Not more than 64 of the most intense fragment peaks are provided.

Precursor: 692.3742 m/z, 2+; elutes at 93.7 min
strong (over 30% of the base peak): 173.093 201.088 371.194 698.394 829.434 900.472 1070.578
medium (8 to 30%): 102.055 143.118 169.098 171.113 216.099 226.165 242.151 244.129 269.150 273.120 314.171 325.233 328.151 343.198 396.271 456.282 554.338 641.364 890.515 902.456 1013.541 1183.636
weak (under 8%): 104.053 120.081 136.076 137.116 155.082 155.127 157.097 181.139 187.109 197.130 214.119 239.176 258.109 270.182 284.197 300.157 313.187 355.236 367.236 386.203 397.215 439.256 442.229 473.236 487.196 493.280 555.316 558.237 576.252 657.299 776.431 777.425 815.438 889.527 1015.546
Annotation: y1 +K(+8) = 155.127, y2 +A = 226.165, y3 +V = 325.233, y4 +A = 396.271, y6 +GT = 554.338, y8 +GS = 698.394, y9 +M = 829.434, y10 +A = 900.472, y12 +GI = 1070.578, b2 +AE = 201.088, b3 +I = 314.171, b4 +G = 371.194, b6 +IA = 555.316, y1-18 = 137.116, y10-17^2 = 442.229, a2 = 173.093, a4 = 343.198, internal IG-28 = 143.118, internal IG = 171.113, internal GIA = 242.151, internal IGI = 284.197, internal EIG = 300.157, internal IGIA = 355.236, imm(E) = 102.055, imm(M) = 104.053
Putative IDs:
1. AEIGIAMGSGTAVAK(+8) - 0.99
Modifications: a heavy SILAC label on K15 | Elemental formula: C52[13C]6H102N14[15N]2O20S | Calculated monoisotopic mass: 1382.7319 Da | Bond coverage: 11 of 14 | Precursor neutral mass: 1382.734 Da | Order not shown by the fragments: A1-E2, G8-S9, G10-T11

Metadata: Sampled organism(s): Homo sapiens. Recorded for this sample: strain: MKN-74; material: cells; health: stomach cancer; fraction: fraction 7. Proteins were digested with trypsin. Fragment spectra were generated by HCD and measured on Q Exactive.